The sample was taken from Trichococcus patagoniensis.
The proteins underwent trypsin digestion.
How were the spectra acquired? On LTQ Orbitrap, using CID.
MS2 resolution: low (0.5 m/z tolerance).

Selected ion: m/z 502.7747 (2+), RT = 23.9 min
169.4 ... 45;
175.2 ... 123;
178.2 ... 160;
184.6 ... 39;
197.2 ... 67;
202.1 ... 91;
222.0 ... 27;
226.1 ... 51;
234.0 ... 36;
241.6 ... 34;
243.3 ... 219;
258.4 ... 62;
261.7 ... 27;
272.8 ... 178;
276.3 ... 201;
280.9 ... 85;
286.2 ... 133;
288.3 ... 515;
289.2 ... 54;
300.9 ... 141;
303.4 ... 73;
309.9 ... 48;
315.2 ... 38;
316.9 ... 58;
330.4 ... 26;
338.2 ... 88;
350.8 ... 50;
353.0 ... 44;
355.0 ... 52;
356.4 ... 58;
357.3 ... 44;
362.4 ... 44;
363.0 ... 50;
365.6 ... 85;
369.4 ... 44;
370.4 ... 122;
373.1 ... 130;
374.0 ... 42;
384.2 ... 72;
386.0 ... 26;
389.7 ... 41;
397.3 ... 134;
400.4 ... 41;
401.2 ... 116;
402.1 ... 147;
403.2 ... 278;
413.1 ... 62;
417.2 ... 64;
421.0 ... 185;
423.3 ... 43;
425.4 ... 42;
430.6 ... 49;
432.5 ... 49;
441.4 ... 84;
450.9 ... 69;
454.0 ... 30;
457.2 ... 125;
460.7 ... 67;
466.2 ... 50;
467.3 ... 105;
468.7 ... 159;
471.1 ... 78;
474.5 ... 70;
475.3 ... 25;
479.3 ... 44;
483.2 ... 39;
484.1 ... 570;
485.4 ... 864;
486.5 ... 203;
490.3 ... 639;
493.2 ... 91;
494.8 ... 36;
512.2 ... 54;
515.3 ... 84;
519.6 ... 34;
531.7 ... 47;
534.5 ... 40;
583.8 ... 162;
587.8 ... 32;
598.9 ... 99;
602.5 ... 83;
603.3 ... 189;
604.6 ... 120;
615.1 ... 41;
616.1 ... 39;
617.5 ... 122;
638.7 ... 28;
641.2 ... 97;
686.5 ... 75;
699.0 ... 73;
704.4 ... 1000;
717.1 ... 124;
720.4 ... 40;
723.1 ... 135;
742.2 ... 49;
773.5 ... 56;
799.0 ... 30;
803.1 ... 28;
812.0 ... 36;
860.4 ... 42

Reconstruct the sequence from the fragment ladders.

Precursor m/z = 502.7747, charge = 2+, neutral mass = 1003.535 Da.

y fragments, read from the C-terminus, starting with one water and one proton (19.018):
y1 175.2: +156.2 = R
y2 288.3: +113.1 = L/I
y3 403.2: +114.9 = D
y4 490.3: +87.1 = S
y5 603.3: +113.0 = L/I
y6 704.4: +101.1 = T
Subtracting the last y ion from MH+: 300.1 = a gap consistent with H + Y, or N + W

b ions, from the N-terminus, starting at a proton (1.007):
b? 202.1: +201.1 = a gap consistent with N + S
b? 402.1: +200.0 = a gap consistent with A + E, or L/I + S, or T + V
b? 515.3: +113.2 = L/I

Given the precursor mass, the b ion at 202.1 and the y ion at 704.4 break bonds that are 99.0 apart: V

These steps get as far as [gap 201.1]VTLSDLR, leaving the gaps open. L stands for leucine or isoleucine, which have the same mass.

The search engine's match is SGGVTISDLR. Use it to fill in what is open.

The gap of 201.1 is SGG, calculated 201.075.
The whole peptide comes to 1003.530 Da, against 1003.535 measured.

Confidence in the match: secure
Labelled peaks: 175.2: y1, 288.3: y2, 403.2: y3, 490.3: y4, 603.3: y5, 704.4: y6, 202.1: b3, 402.1: b5, 515.3: b6, 686.5: y6-H2O, 384.2: b5-H2O